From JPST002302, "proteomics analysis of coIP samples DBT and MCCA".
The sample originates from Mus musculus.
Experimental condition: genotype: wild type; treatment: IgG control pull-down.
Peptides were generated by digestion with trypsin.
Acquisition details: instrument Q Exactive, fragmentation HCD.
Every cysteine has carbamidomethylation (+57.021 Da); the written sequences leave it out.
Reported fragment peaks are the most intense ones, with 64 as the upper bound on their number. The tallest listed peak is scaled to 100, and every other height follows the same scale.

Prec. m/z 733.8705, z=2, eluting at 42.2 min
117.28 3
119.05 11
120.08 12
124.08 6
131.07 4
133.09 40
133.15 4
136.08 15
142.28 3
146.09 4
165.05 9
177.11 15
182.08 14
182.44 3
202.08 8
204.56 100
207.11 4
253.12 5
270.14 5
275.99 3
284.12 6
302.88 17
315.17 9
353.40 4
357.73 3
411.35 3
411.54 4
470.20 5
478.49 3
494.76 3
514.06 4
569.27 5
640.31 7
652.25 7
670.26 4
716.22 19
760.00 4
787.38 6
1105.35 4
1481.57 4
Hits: {"GPEWVAFISNLAY": "99%"}
Mods: none; Monoisotopic mass: 1465.7242 Da; Mass error: +1.6 ppm; Intensity explained: 19%; Backbone bonds with an ion: 7 of 12; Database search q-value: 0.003; Taxon: Mus musculus; Neutral mass: 1465.726 Da; Order taken from the database: G1-E3, I8-L11
Marked peaks: {"136.08": "immonium Y", "182.08": "y1", "120.08": "immonium F", "640.31": "b6", "787.38": "b7", "284.12": "b3", "569.27": "b5", "253.12": "y2", "470.20": "b4"}